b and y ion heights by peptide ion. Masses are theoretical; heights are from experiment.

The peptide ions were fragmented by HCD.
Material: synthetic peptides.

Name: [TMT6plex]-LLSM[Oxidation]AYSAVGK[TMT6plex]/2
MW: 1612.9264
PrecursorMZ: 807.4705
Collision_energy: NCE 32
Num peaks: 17
343.2543 100 b1+
376.2757 73 y1+
433.2972 77 y2+
456.3383 70 b2+
532.3656 32 y3+
543.3704 46 b3+
603.4027 30 y4+
690.4348 60 y5+
761.4429 22 b5+
853.4981 39 y6+
924.5352 48 y7+
1011.5382 11 b7+
1071.5706 9 y8+
1082.5753 14 b8+
1158.6027 17 y9+
1181.6438 14 b9+
1271.6866 18 y10+

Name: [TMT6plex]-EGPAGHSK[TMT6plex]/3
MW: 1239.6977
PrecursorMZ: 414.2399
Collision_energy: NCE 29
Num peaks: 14
300.6870 26 y3++
329.1977 9 y4++
359.2128 7 b1+
376.2757 20 y1+
389.7059 11 b6++
416.2343 20 b2+
433.2219 5 b7++
441.7534 4 y7++
463.3078 100 y2+
584.3242 22 b4+
600.3667 6 y3+
641.3456 75 b5+
657.3881 5 y4+
728.4252 3 y5+

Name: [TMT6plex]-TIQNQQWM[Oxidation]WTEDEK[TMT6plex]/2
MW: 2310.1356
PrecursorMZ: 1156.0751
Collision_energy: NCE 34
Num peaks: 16
331.2179 52 b1+
376.2757 52 y1+
444.3019 43 b2+
505.3183 100 y2+
572.3605 41 b3+
620.3453 28 y3+
686.4034 33 b4+
749.3879 26 y4+
814.4620 37 b5+
850.4355 37 y5+
942.5206 57 b6+
1036.5149 30 y6+
1128.6000 26 b7+
1183.5503 7 y7+
1275.6354 7 b8+
1369.6295 4 y8+

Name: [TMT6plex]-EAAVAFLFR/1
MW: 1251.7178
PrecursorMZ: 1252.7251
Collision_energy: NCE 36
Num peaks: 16
175.1190 18 y1+
322.1874 5 y2+
359.2128 22 b1+
430.2499 32 b2+
435.2714 5 y3+
501.2870 84 b3+
582.3398 8 y4+
600.3555 78 b4+
653.3770 8 y5+
671.3926 100 b5+
752.4454 2 y6+
818.4610 66 b6+
823.4825 5 y7+
894.5196 31 y8+
931.5450 33 b7+
1078.6134 13 b8+

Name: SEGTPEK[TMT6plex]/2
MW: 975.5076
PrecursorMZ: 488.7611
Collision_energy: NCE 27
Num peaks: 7
217.0819 46 b2+
274.1034 14 b3+
375.1510 51 b4+
376.2757 16 y1+
505.3183 11 y2+
602.3711 100 y3+
760.4402 7 y5+

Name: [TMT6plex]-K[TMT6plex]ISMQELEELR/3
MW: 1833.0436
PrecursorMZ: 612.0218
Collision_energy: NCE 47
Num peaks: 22
175.1190 100 y1+
288.2030 73 y2+
294.2177 34 b1++
350.7597 13 b2++
394.2757 42 b3++
417.2456 18 y3+
459.7960 21 b4++
523.8253 39 b5++
546.2882 5 y4+
587.4281 17 b1+
588.3466 38 b6++
644.8886 6 b7++
659.3723 14 y5+
700.5121 3 b2+
787.5442 5 b3+
788.4149 4 y6+
916.4734 3 y7+
1046.6433 2 b5+
1047.5139 3 y8+
1134.5459 5 y9+
1175.6858 2 b6+
1247.6300 4 y10+

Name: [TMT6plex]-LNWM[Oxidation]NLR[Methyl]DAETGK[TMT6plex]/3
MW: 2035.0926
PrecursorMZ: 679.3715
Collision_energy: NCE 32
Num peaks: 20
343.2543 47 b1+
376.2757 19 y1+
433.2972 31 y2+
457.2972 23 b2+
510.2878 12 y7++
534.3448 74 y3+
566.8298 11 y8++
594.3315 35 b7++
623.8513 19 y9++
643.3765 63 b3+
651.8450 100 b8++
663.3875 29 y4+
697.3690 8 y10++
734.4246 57 y5+
751.8848 16 b10++
790.4119 20 b4+
847.4301 26 y12++
849.4515 55 y6+
904.4548 38 b5+
1017.5389 11 b6+

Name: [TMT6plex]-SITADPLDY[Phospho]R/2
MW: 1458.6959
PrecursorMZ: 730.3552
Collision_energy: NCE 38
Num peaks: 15
175.1190 15 y1+
317.2022 24 b1+
418.1486 100 y2+
430.2863 16 b2+
531.3340 12 b3+
533.1755 4 y3+
602.3711 9 b4+
717.3980 89 b5+
743.3124 88 y5+
814.4508 1 b6+
858.3394 1 y6+
927.5349 2 b7+
929.3765 1 y7+
1030.4241 2 y8+
1042.5618 10 b8+

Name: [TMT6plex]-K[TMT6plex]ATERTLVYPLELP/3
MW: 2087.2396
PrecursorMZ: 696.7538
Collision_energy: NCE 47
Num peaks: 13
116.0706 100 y1+
229.1547 13 y2+
294.2177 4 b1++
444.7814 6 b4++
522.8319 10 b5++
573.3558 15 b6++
587.4281 8 b1+
629.8978 38 b7++
679.4320 49 b8++
760.9637 26 b9++
809.4901 11 b10++
866.0321 8 b11++
888.5555 5 b4+